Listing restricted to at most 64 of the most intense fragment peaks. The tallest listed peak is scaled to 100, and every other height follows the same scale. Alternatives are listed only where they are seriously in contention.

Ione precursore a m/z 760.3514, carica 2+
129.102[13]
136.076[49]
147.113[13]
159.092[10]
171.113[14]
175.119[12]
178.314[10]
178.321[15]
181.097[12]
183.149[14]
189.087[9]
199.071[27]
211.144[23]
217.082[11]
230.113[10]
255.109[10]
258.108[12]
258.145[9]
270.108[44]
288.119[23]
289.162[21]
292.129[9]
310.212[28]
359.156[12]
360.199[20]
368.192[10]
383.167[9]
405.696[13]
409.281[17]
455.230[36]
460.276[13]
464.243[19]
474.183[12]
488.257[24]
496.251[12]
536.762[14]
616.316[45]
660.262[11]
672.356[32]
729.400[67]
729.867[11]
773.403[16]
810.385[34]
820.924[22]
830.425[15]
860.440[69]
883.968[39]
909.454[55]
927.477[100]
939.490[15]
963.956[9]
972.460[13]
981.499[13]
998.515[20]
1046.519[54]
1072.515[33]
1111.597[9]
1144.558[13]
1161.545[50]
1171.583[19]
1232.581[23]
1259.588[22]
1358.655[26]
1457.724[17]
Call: DTAADWMLQQAGGR (0.99)
Calculated mass: 1518.6885 Da; Precursor error: -0.2 ppm; Explained intensity: 38%; Order not shown by the fragments: D1-T2
Peak assignments: 860.440 -> y8, 729.400 -> y7, 1046.519 -> y9, 1161.545 -> y10, 616.316 -> y6, 270.108 -> b3-H2O, 199.071 -> b2-H2O, 488.257 -> y5, 288.119 -> b3, 1232.581 -> y11, 289.162 -> y3, 360.199 -> y4, 474.183 -> b5, 359.156 -> b4, 175.119 -> y1, 258.108 -> int AAD, 660.262 -> b6, 217.082 -> b2, 159.092 -> immonium W, 189.087 -> a2
Looks chimeric with: LGGGTQPLVVVDYAHTPDALEK, charge 3, m/z 760.74; its peaks: 147.113 -> y1, 171.113 -> b2, 460.276 -> y4, 672.356 -> y6, 773.403 -> y7, 981.499 -> y9, 1144.558 -> y10, 1259.588 -> y11, 1358.655 -> y12, 1457.724 -> y13

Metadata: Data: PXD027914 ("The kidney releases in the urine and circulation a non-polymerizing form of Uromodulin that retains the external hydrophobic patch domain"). Sample conditions: organism: Homo sapiens; method: Orbitrap Fusion Lumos, trypsin digest, EThcD. Digestion of the proteins employed trypsin. Fragmentation mode: HCD.